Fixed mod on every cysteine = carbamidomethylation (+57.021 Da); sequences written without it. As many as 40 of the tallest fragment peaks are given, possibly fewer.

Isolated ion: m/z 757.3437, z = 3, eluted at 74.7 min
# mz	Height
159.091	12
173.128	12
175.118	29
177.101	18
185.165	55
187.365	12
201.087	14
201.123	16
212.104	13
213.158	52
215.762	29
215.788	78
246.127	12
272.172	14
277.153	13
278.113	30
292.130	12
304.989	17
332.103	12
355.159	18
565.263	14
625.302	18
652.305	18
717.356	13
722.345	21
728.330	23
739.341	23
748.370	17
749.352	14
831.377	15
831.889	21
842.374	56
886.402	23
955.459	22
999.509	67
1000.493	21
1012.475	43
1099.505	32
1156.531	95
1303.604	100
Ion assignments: [(175.118, "y1"), (201.087, "b2"), (272.172, "y2"), (625.302, "y5"), (722.345, "y12²⁺"), (739.341, "y6"), (749.352, "y13-NH3²⁺"), (886.402, "y7"), (999.509, "y8")]
Best candidate: EAYNMFACNGILFNHESPR (highly likely)
Mods: only the fixed ones | Chemical formula: C99H144N28O30S2 | Matched intensity: 20% | Precursor neutral mass: 2269.009 Da | Order not fixed by the main ion series: E1-A2, Y3-A7, C8-I11, H15-S17

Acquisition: The enzyme used for digestion was trypsin. How were the spectra acquired? On Q Exactive HF-X, using HCD.